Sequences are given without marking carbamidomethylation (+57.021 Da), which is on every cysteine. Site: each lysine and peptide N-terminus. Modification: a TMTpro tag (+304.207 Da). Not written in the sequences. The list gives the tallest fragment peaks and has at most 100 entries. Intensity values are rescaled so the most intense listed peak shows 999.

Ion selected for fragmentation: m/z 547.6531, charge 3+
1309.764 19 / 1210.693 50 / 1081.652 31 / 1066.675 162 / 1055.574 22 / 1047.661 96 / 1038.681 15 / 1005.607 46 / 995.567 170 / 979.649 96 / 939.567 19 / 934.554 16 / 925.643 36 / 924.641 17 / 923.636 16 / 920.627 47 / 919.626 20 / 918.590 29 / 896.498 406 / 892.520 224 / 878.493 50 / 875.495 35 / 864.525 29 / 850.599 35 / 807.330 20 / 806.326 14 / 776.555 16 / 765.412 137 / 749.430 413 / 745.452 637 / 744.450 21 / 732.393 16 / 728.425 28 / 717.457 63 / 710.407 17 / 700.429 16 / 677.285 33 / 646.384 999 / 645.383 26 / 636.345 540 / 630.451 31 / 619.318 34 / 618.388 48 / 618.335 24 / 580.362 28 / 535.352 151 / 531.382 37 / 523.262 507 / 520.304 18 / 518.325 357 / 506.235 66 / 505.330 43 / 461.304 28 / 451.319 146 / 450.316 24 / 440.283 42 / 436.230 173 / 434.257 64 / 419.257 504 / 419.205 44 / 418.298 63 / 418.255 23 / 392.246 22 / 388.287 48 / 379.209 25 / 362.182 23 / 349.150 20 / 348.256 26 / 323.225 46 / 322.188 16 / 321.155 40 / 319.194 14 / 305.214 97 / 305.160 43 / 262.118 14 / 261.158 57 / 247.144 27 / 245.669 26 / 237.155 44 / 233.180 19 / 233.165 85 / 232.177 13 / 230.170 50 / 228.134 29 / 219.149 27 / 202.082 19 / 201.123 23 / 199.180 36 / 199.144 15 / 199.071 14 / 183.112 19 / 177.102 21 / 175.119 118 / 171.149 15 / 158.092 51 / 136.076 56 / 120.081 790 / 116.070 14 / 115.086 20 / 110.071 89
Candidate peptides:
1) NVQVFLISGGFR (prob. 99%)
Modified residues: only the fixed ones
Theoretical neutral mass: 1639.9371 Da
Error: +0.2 ppm
Share of listed intensity explained: 74%
Bond coverage: 11 of 11
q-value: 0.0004
Protein match: Phosphoserine phosphatase (Psph, Q5M819)
Position in protein: 102-113
Species: Rattus norvegicus
Labelled peaks: 175.119 = y1 +R; 322.188 = y2 +F; 379.209 = y3 +G; 436.230 = y4 +G; 523.262 = y5 +S; 636.345 = y6 +I; 749.430 = y7 +L; 896.498 = y8 +F; 995.567 = y9 +V; 419.257 = b1 +N; 518.325 = b2 +V; 646.384 = b3 +Q; 745.452 = b4 +V; 892.520 = b5 +F; 1005.607 = b6 +L; 158.092 = y1-NH3; 305.160 = y2-NH3; 362.182 = y3-NH3; 419.205 = y4-NH3; 506.235 = y5-NH3; 618.335 = y6-H2O; 619.318 = y6-NH3; 878.493 = y8-H2O; 728.425 = b4-NH3; 875.495 = b5-NH3; 618.388 = a3; 717.457 = a4; 864.525 = a5; 183.112 = internal IS-H2O; 201.123 = internal IS; 202.082 = internal SGG; 219.149 = internal VF-CO; 228.134 = internal VQ; 233.165 = internal FL-CO; 247.144 = internal VF; 261.158 = internal FL; 262.118 = internal GGF; 349.150 = internal SGGF; 120.081 = F immonium; 305.214 = whole tag

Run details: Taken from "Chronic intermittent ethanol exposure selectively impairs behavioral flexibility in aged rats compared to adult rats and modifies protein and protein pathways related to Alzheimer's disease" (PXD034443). Organism: Rattus norvegicus. Proteolysis was carried out with trypsin. Recorded on Q Exactive HF.